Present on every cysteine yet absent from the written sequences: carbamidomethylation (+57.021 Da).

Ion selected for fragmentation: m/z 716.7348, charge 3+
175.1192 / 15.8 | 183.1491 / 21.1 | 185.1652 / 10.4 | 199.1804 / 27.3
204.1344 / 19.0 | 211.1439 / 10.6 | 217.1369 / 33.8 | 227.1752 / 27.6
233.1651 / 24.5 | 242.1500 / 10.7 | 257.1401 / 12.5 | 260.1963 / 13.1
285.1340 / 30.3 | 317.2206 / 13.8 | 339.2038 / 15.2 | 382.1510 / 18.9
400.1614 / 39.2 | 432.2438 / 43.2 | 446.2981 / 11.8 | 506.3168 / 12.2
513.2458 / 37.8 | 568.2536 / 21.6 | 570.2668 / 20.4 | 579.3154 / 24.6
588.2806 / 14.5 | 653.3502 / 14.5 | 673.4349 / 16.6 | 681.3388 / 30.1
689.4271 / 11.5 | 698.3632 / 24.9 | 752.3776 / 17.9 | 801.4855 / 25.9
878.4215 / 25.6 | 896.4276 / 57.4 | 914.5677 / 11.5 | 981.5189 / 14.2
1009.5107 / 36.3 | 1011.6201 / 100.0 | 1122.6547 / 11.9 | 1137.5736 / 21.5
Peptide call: MIADHIASGIQPLQNLSVLK (prob. 99%)
Mods: none; Precursor mass error: +2.5 ppm; Intensity explained: 55%; Backbone bonds with an ion: 11 of 19; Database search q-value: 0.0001; Protein's organism: Taeniopygia guttata; Neutral mass: 2147.183 Da
Peak identities: 183.1491 internal PL-CO; 211.1439 internal PL; 217.1369 a2; 242.1500 internal IQ; 260.1963 y2; 339.2038 internal IQP; 446.2981 y4; 506.3168 y9++; 568.2536 b5; 673.4349 y6; 681.3388 b6; 752.3776 b7; 801.4855 y7; 878.4215 b9-H2O; 896.4276 b9; 914.5677 y8; 981.5189 a10; 1009.5107 b10; 1011.6201 y9; 1122.6547 y10-NH3; 1137.5736 b11

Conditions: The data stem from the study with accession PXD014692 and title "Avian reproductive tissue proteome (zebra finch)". The sample was sourced from Taeniopygia guttata. Gonads dounced in RIPA buffer, 150 µg protein run on NuPAGE gel, 4 molecular-weight fractions per sample, in-gel trypsin digestion, StageTip desalting; EASY-nLC 1200 C18 215-min gradient, Q Exactive HF Top20 DDA, MaxQuant LFQ. Sample conditions: run type: fraction series; extract: RIPA buffer protein extract, SDS-PAGE in-gel tryptic digest. The digesting enzyme was trypsin. Fragmentation = HCD.